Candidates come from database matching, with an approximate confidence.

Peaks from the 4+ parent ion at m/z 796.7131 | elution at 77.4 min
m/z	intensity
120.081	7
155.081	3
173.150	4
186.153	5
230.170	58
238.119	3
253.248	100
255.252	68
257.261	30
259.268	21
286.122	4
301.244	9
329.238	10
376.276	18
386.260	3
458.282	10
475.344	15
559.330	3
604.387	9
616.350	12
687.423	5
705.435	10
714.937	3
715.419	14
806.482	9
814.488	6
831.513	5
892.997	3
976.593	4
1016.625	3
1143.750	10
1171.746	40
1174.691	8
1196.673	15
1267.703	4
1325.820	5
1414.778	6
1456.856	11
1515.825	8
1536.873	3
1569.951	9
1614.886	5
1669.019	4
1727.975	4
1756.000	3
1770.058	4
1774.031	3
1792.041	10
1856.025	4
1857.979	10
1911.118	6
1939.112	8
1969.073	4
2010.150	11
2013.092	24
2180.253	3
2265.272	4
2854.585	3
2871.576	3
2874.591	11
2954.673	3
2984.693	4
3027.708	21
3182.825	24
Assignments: no ion series assigned
Top candidate: no peptide assigned

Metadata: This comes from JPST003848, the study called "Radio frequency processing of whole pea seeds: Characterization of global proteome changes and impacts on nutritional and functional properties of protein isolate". The sample was sourced from Lathyrus oleraceus subsp. oleraceus. Conditions of this sample: material: seed protein isolate. Digestion of the proteins employed trypsin. The instrument was Q Exactive.